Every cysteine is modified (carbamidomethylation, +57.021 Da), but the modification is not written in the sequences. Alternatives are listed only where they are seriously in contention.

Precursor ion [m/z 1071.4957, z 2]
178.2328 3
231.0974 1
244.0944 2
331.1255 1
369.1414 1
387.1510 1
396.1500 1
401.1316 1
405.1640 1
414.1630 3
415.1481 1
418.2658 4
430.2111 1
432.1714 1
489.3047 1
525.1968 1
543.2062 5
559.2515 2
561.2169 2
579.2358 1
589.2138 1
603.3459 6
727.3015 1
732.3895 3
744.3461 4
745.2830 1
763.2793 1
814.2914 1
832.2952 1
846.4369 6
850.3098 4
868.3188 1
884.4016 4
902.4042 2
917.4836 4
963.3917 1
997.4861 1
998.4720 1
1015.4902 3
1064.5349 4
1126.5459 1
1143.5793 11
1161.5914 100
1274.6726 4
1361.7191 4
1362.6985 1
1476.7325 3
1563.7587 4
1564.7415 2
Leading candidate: SSSSTESDSIPFANENAGTIK
Estimated confidence: almost certain, 99%
Chemical formula: C88H140N24O38
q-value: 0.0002
Neutral mass: 2140.977 Da
Order not fixed by the main ion series: S1-E6, F12-A13, G18-K21
Ions assigned: int(TE) 231.0974; b3-H2O 244.0944; b4-H2O 331.1255; int(SSTE) 405.1640; y4 418.2658; int(PFAN) 430.2111; b5-H2O 432.1714; y5 489.3047; int(PFANE) 559.2515; b6-H2O 561.2169; y6 603.3459; y7 732.3895; b8-H2O 763.2793; y8 846.4369; b9-H2O 850.3098; b9 868.3188; b10-H2O 963.3917; y10 1064.5349; y11-H2O 1143.5793; y11 1161.5914; y12 1274.6726; y13 1361.7191; y14 1476.7325; y15 1563.7587

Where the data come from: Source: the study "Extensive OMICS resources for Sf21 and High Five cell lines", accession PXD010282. Species in the dataset: Spodoptera frugiperda and Trichoplusia ni. Sample details: strain: High Five; material: cells; extract: tryptic peptides, high pH reversed-phase prefractionated; method: MaxQuant Andromeda peak list, HCD FTMS. Cleaved with trypsin. The peak lists were processed by MaxQuant, which moves fragments of known charge to their 1+ m/z.